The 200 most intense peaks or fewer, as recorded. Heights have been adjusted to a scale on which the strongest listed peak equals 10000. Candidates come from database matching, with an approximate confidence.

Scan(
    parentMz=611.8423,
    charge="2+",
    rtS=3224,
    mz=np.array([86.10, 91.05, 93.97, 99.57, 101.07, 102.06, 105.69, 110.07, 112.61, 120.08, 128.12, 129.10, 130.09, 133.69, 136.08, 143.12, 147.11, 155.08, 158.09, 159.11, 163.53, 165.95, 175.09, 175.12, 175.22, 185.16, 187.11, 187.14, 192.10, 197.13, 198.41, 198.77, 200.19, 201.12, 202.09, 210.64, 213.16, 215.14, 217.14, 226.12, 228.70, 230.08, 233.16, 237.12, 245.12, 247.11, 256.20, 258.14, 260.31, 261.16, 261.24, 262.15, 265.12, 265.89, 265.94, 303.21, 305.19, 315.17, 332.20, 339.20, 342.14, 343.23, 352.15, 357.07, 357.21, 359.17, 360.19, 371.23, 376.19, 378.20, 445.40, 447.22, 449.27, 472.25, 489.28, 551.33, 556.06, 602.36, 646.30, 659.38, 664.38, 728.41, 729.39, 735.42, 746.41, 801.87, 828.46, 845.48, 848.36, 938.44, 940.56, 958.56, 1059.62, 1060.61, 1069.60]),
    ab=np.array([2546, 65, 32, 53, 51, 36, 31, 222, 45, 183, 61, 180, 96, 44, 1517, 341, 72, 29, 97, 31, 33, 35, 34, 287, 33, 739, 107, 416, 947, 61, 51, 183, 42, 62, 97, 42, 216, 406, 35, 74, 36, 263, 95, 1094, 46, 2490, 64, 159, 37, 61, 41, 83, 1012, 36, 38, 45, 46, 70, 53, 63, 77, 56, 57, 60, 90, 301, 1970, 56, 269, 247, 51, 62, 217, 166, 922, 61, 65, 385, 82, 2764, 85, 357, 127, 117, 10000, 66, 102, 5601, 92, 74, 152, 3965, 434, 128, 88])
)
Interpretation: YTLVSGIINSR
Est. probability: 99%
Molecular formula: C54H91N15O17
Calculated monoisotopic mass: 1221.6717 Da
Mass error: -1.4 ppm
Backbone bonds with an ion: 10 of 10
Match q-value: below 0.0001
Neutral mass: 1221.670 Da
Residues the ladder does not order: none
What each peak is:
y(1): 175.12
y(2): 262.15
y(3): 376.19
y(4): 489.28
y(5): 602.36
y(6): 659.38
y(7): 746.41
y(8): 845.48
y(9): 958.56
y(10): 1059.62
b(2): 265.12
b(3): 378.20
y(1)-NH3: 158.09
y(2)-NH3: 245.12
y(3)-NH3: 359.17
y(4)-NH3: 472.25
y(7)-H2O: 728.41
y(7)-NH3: 729.39
y(8)-NH3: 828.46
y(9)-H2O: 940.56
b(2)-H2O: 247.11
b(3)-H2O: 360.19
a(2): 237.12
VS-CO internal: 159.11
LV-CO internal: 185.16
VS internal: 187.11
TL-CO internal: 187.14
TL-H2O internal: 197.13
LV internal: 213.16
TL internal: 215.14
SGI internal: 258.14
LVSG internal: 357.21
SGII internal: 371.23
L/I immonium: 86.10
Y immonium: 136.08

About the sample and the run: The sample under study is from Schistosoma mansoni. Dissected worm fragments were sonicated, denatured with RapiGest, reduced, alkylated and trypsin-digested; 700 ng of peptides per run were separated over a 90 min gradient on a Q Exactive HF in positive mode with Top16 DDA. Sample details: material: esophageal fragment of adult worm; time: adult, 45 days after mouse infection. Digestion enzyme: trypsin. The experiment used Q Exactive HF as its mass spectrometer.